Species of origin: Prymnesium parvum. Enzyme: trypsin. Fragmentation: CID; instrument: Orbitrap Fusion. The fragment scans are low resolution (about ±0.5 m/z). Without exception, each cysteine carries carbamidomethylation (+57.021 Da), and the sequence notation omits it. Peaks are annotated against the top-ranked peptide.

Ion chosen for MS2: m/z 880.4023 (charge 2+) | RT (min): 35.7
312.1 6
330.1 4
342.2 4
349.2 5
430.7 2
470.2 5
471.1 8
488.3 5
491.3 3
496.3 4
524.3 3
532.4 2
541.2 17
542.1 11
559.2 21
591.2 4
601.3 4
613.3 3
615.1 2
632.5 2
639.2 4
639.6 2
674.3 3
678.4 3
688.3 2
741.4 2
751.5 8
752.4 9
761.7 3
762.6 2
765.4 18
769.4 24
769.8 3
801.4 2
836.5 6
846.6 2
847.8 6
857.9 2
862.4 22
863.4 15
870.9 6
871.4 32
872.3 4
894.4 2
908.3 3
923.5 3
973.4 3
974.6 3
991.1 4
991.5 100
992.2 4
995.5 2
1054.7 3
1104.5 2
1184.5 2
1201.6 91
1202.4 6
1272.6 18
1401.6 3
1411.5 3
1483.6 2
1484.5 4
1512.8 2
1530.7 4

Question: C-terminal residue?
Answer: That is arginine (R).

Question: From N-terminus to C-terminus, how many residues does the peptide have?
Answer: Residues: 16.

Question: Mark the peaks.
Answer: 342.2 (b3-NH3+); 349.2 (y3+); 470.2 (b4-H2O+); 471.1 (b4-NH3+); 488.3 (b4+); 496.3 (y9++); 541.2 (b5-H2O+); 559.2 (b5+); 591.2 (y5+); 639.2 (b6-NH3+); 678.4 (y6+); 741.4 (a7+); 751.5 (b7-H2O+); 752.4 (b7-NH3+); 765.4 (y7+); 769.4 (b7+); 871.4 (precursor-H2O++); 894.4 (y8+); 973.4 (y9-H2O+); 991.5 (y9+); 995.5 (b9+); 1104.5 (y10+); 1184.5 (y11-NH3+); 1201.6 (y11+); 1272.6 (y12+); 1411.5 (b13+); 1512.8 (y14-H2O+); 1530.7 (y14+)

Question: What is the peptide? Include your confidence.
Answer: QTEEAPLPESSNQSSR (99%)

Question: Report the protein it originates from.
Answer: Uncharacterized protein (AB1Y20_019270, A0AB34JS19), residues 87 to 102.